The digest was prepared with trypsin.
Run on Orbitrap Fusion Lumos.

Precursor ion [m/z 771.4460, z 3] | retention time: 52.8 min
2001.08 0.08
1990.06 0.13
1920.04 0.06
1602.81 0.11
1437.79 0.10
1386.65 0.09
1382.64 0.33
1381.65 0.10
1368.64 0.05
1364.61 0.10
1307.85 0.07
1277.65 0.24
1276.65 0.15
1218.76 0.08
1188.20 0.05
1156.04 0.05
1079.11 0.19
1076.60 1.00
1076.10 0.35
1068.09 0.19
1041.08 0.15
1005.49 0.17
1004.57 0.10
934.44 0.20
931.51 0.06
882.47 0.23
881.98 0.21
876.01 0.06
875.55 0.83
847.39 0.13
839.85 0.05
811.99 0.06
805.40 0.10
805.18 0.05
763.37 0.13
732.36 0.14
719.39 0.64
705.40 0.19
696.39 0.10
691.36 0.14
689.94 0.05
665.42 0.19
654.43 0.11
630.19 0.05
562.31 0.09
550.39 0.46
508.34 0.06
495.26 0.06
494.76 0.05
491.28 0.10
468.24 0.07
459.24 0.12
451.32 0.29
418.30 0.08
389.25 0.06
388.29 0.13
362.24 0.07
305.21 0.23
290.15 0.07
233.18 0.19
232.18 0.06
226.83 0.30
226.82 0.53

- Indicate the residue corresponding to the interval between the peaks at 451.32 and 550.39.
  That is a gap of 99.07, so it matches valine (V) (residue mass 99.07).

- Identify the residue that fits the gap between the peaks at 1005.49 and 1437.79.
  With a residue mass of 432.30, lysine (K) with a TMTpro tag matches the gap of 432.30.

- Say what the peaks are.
  451.32: y1
550.39: y2
665.42: y3
875.55: y5
1307.85: y6
654.43: y6 2+
689.94: y7 2+
876.01: y10 2+
362.24: b1
491.28: b2
562.31: b3
691.36: b4
805.40: b5
934.44: b6
1005.49: b7
1437.79: b8
719.39: b8 2+
881.98: b11 2+
931.51: b12 2+
305.21: tag ion

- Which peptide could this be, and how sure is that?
  (tmtpro)-GEAENEAK(tmtpro)PIDVK(tmtpro), probability 99%

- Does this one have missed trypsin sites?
  None were missed.